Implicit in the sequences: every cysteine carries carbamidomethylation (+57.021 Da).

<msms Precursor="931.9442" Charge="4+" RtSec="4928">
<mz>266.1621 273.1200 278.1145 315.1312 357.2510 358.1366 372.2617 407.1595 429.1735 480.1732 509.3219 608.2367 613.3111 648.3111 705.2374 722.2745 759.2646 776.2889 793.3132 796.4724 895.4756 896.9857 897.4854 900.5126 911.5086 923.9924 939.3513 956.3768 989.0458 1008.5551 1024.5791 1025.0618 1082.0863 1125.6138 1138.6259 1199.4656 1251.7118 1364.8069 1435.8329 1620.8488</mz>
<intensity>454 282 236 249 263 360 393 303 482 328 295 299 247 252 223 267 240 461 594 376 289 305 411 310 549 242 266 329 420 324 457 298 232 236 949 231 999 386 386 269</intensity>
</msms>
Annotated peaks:
  372.2617 y3+ +KPK
  509.3219 y4+ +H
  796.4724 y7+ +TSV
  266.1621 y7+++
  1024.5791 y9+ +ID
  1138.6259 y10+ +N
  1251.7118 y11+ +I
  1364.8069 y12+ +I
  1435.8329 y13+ +A
  896.9857 y16++ +NNE
  989.0458 y18++ +LA
  480.1732 b4+
  608.2367 b5+ +Q
  722.2745 b6+ +N
  793.3132 b7+ +A
  956.3768 b8+ +Y
  1199.4656 b10+ +DQ
  923.9924 y17-NH3++
  776.2889 b7-NH3+
  939.3513 b8-NH3+
  273.1200 internal-SNA
  278.1145 internal-YN
  315.1312 internal-NEA
  358.1366 internal-NDQ
  407.1595 internal-YDQ
  429.1735 internal-DQNA
  897.4854 y16++ isotope
Best hit: YSNDQNAYDQYNSNALANNEAIINIDTSVHKPK (99%)
Calculated monoisotopic mass: 3723.7401 Da
Precursor error: +2.0 ppm
Intensity explained: 74%
Bonds covered: 16 of 32
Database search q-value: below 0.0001
From protein: Uncharacterized protein (A0A8R2M5H8)
Residues: 209-241
Neutral mass: 3723.748 Da

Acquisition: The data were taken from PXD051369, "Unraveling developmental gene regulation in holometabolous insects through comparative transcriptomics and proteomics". The sample analysed here came from Bombyx mori. Conditions of this sample: material: whole animal; time: pupa, day 3 post-pupation; stage: pupa. Proteolytic enzyme: trypsin. Mass spectrometer: Orbitrap Exploris 480. Fragmentation method: HCD.